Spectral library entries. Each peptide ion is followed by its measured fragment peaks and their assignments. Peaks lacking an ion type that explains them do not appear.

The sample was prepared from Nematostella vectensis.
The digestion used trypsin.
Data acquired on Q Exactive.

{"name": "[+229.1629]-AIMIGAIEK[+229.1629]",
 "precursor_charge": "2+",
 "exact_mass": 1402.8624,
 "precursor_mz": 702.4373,
 "ms2": [[102.0548, 2, "Imm-E"], [230.1689, 100, "cleaved tag"], [242.1483, 3, "internal IGA"], [273.2107, 18, "a1"], [301.2056, 49, "b1"], [376.2737, 38, "y1"], [386.2942, 12, "a2"], [414.2890, 43, "b2"], [487.3057, 3, "y2-H2O"], [505.3157, 20, "y2"], [517.3348, 4, "a3"], [545.3292, 47, "b3"], [618.3992, 11, "y3"], [630.4169, 6, "a4"], [658.4124, 20, "b4"], [689.4366, 9, "y4"], [715.4344, 14, "b5"], [746.4565, 44, "y5"], [758.4707, 3, "a6"], [786.4695, 19, "b6"], [859.5405, 21, "y6"], [871.5571, 2, "a7"], [899.5520, 10, "b7"], [990.5795, 26, "y7"], [1028.5935, 8, "b8"], [1103.6632, 13, "y8"]]}
Est. probability: 99%

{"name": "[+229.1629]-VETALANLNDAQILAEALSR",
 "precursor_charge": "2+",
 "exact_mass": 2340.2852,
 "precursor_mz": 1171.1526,
 "ms2": [[112.0870, 6, "Imm-R-NH3"], [175.1183, 30, "y1"], [185.1281, 7, "internal AL"], [230.1693, 100, "cleaved tag"], [245.1236, 8, "y2-NH3"], [262.1498, 8, "y2"], [301.2423, 47, "a1"], [329.2372, 58, "b1"], [375.2328, 7, "y3"], [430.2853, 12, "a2"], [446.2707, 31, "y4"], [458.2795, 52, "b2"], [531.3320, 10, "a3"], [559.3265, 46, "b3"], [575.3120, 8, "y5"], [602.3698, 13, "a4"], [612.3555, 5, "b4-H2O"], [630.3636, 74, "b4"], [646.3487, 12, "y6"], [715.4524, 10, "a5"], [743.4468, 59, "b5"], [759.4317, 14, "y7"], [814.4841, 37, "b6"], [928.5286, 24, "b7"], [1041.6086, 17, "b8"], [1071.6116, 47, "y10"], [1186.6326, 7, "y11"], [1253.6624, 8, "b10-NH3"], [1270.6799, 14, "b10"], [1300.6820, 13, "y12"], [1413.7568, 8, "y13"], [1469.7659, 8, "b12"], [1510.7925, 6, "y14-NH3"], [1527.8092, 15, "y14"], [1582.8430, 7, "b13"], [1598.8419, 21, "y15"], [1711.9240, 11, "y16"], [1884.0104, 6, "y18"], [1996.0280, 6, "y19-NH3"], [2013.0433, 6, "y19"]]}
Est. probability: 99%

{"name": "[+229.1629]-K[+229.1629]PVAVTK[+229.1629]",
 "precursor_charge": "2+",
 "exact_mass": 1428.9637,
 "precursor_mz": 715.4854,
 "ms2": [[230.1689, 100, "cleaved tag"], [376.2736, 30, "y1"], [477.3213, 22, "y2"], [559.4304, 24, "a1"], [576.3890, 9, "y3"], [587.4249, 95, "b1"], [647.4257, 13, "y4"], [706.4787, 5, "p-H2O^2+"], [783.5454, 9, "b3"], [843.5452, 97, "y6"], [854.5809, 13, "b4"], [953.6490, 13, "b5"], [1054.6951, 5, "b6"]]}
Est. probability: 99%

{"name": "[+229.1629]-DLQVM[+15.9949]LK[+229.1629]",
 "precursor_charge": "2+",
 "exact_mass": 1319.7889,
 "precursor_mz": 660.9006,
 "ms2": [[101.0709, 10, "Imm-Q"], [230.1693, 100, "cleaved tag"], [317.2011, 5, "a1"], [345.1958, 44, "b1"], [376.2742, 50, "y1"], [430.2849, 12, "a2"], [458.2796, 19, "b2"], [489.3572, 15, "y2"], [558.3429, 12, "a3"], [572.3950, 35, "y3-CH4SO"], [586.3373, 44, "b3"], [636.3930, 6, "y3"], [657.4106, 34, "a4"], [671.4625, 21, "y4-CH4SO"], [685.4060, 27, "b4"], [768.4420, 12, "b5-CH4SO"], [799.5193, 10, "y5-CH4SO"], [832.4424, 7, "b5"], [881.5236, 9, "b6-CH4SO"], [945.5271, 6, "b6"]]}
Est. probability: 99%

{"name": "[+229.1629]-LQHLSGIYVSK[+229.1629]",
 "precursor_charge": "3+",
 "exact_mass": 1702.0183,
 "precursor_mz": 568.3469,
 "ms2": [[101.0708, 2, "Imm-Q"], [110.0710, 68, "Imm-H"], [136.0752, 28, "Imm-Y"], [183.1116, 2, "internal LS-H2O"], [201.1220, 3, "internal LS"], [230.1689, 50, "cleaved tag"], [235.1429, 10, "internal YV-CO"], [240.1332, 3, "internal LSG-H2O"], [258.1434, 9, "internal LSG"], [263.1372, 2, "internal YV"], [315.2579, 4, "a1"], [343.2520, 11, "b1"], [376.2735, 27, "y1"], [443.3148, 4, "a2"], [463.3054, 74, "y2"], [471.3105, 52, "b2"], [562.3728, 40, "y3"], [571.3293, 2, "b8^2+"], [580.3735, 34, "a3"], [608.3682, 100, "b3"], [693.4575, 9, "a4"], [721.4513, 23, "b4"], [725.4353, 40, "y4"], [790.4733, 14, "b5-H2O"], [808.4835, 26, "b5"], [838.5184, 4, "y5"], [847.4941, 35, "b6-H2O"], [865.5046, 79, "b6"], [895.5402, 8, "y6"], [950.5941, 22, "a7"], [978.5913, 20, "b7"], [982.5710, 12, "y7"]]}
Est. probability: 99%